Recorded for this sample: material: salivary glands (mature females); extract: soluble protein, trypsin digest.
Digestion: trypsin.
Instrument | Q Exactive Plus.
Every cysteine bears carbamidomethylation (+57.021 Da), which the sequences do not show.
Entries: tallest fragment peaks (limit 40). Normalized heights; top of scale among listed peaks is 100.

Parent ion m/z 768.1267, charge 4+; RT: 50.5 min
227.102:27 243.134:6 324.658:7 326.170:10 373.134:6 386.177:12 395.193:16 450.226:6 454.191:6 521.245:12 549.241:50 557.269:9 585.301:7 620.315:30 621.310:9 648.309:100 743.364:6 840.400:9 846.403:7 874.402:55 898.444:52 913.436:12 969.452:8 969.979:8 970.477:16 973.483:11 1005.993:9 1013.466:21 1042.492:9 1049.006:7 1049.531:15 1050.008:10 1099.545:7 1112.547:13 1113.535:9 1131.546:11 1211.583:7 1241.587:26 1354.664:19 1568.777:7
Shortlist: none found
Precursor neutral mass: 3068.478 Da